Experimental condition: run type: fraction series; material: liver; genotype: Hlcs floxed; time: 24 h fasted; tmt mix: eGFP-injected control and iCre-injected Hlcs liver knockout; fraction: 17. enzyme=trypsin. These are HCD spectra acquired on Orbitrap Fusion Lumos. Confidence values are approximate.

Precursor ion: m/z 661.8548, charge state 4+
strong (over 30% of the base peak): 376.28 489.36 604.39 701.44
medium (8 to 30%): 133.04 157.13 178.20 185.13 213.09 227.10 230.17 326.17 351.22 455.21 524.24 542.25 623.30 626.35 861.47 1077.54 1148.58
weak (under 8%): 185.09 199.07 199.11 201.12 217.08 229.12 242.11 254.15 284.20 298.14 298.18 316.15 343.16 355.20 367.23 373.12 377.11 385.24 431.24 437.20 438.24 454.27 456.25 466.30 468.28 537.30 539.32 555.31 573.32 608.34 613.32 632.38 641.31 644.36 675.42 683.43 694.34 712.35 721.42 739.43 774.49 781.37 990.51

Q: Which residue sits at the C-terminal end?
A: K, lysine.

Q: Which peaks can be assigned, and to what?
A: y1 376.28, y2 489.36, y3 604.39, y4 701.44, y4++ 351.22, y5 861.47, y5++ 431.24, y6 990.51, y7 1077.54, y8 1148.58, b2 185.13, b3 284.20, b4 385.24, b7 644.36, y4-H2O 683.43, b4-H2O 367.23, b5-H2O 468.28, b6-H2O 539.32, b7-H2O 626.35, b8-H2O 739.43, a2 157.13, int PD-CO 185.09, int ES-H2O 199.07, int PE-CO 199.11, int VT 201.12, int PD 213.09, int ES 217.08, int PE 227.10, int EV 229.12, int VES-H2O 298.14, int VES 316.15, int VPE 326.17, int C[+57.0215]PD 373.12, int SEC[+57.0215] 377.11, int PEVE 455.21, int PEVES 542.25, int PEVESV 641.31, C(cam) immonium 133.04, whole tag 230.17

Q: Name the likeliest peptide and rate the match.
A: AIVTTASLVPEVESVASEC[+57.0215]PDLK[+229.1629] (secure, 99%)

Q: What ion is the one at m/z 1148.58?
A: m/z 1148.58 is labelled y8, which refers to the last 8 residues (ASECPDLK), charge 1+.

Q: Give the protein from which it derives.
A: Acyl-coenzyme A synthetase ACSM1, mitochondrial (Acsm1, Q91VA0), residues 157 to 179.

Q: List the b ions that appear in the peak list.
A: b2, b3, b4 and b7.

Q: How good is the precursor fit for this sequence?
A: Against the calculated m/z of 661.8543, the error is +0.8 ppm.